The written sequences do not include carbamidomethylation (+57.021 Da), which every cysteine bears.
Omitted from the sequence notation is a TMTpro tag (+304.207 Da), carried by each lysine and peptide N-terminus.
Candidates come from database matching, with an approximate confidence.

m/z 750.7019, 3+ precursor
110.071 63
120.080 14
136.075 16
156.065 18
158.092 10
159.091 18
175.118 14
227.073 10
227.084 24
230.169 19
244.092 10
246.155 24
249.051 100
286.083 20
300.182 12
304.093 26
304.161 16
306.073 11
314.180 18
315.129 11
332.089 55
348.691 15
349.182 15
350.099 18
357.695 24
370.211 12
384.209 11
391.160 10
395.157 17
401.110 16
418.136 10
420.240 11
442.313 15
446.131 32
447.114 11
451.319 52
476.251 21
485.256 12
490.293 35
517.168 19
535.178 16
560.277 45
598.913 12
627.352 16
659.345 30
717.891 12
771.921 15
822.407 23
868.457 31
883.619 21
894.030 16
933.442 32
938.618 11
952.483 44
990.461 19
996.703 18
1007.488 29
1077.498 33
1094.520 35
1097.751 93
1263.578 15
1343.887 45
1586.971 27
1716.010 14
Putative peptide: not identified

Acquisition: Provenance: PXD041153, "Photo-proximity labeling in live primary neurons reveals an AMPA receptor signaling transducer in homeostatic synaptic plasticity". Taxonomy: Rattus norvegicus. The sample: material: primary neurons. Proteins were proteolysed with trypsin. Data were collected on Orbitrap Exploris 480. Multiply charged fragments may be listed at their singly charged m/z, since the data were charge-deconvoluted.